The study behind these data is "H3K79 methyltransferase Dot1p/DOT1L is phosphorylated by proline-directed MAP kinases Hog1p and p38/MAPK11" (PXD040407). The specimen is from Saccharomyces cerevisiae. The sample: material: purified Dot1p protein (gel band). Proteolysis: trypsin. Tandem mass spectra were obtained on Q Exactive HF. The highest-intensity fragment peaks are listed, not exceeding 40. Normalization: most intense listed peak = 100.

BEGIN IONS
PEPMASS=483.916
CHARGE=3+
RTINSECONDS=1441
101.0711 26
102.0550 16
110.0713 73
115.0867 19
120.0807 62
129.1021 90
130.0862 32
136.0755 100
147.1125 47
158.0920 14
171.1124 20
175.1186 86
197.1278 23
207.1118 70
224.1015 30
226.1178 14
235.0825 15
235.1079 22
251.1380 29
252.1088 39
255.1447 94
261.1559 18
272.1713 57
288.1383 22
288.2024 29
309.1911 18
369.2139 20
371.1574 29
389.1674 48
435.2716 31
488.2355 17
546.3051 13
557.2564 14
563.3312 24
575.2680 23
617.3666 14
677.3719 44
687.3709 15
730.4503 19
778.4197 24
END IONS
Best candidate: NHHVSPTNQFLR (very strong, 99%)
Chemical formula: C63H96N22O18; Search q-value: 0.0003; From protein: Serine/threonine-protein kinase KSP1 (KSP1, P38691); Order taken from the database: N1-H2
What each peak is: 175.1186 is y1, 288.2024 is y2, 435.2716 is y3, 563.3312 is y4, 677.3719 is y5, 778.4197 is y6, 252.1088 is b2, 389.1674 is b3, 488.2355 is b4, 575.2680 is b5, 288.1383 is b5(2+), 158.0920 is y1-17, 546.3051 is y4-17, 235.0825 is b2-17, 371.1574 is b3-18, 557.2564 is b5-18, 101.0711 is Imm-Q, 110.0713 is Imm-H, 120.0807 is Imm-F